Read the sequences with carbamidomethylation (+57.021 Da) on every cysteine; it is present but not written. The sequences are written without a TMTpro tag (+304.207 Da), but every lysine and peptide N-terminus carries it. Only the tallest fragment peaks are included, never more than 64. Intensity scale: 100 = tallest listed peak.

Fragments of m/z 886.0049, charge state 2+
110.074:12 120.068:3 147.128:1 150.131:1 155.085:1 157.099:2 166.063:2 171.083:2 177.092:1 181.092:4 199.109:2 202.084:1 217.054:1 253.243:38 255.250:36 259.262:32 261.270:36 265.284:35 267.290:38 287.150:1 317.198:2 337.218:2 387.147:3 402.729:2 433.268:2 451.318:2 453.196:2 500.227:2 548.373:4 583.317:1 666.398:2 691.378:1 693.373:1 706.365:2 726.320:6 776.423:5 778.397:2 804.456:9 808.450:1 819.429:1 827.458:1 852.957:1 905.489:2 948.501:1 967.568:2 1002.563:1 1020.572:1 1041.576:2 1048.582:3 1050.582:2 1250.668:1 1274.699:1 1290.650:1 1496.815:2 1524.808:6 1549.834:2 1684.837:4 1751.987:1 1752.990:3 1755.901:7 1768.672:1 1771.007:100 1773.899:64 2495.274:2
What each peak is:
451.318,y1 +K
666.398,y4 +SAG
967.568,y7 +TSI
804.456,b5
905.489,b6 +T
1771.007,p
Assignment: DVDGLTSISAGK - very likely, 90%
Chemical formula: C64[13C]14H133N15[15N]4O26
Calculated mass: 1770.0020 Da
Intensity explained: 23%
Bonds covered: 4 of 11
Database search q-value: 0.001
Observed mass: 1769.995 Da

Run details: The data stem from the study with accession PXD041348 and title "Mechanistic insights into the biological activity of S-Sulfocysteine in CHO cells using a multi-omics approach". Source organism: Cricetulus griseus. Sample conditions: run type: fraction series; strain: CHO-K1 GS; material: cells; extract: tryptic peptides, high pH reversed-phase fraction; fraction: fraction 2. The enzyme used for digestion was trypsin. The mass spectrometer was timsTOF Pro.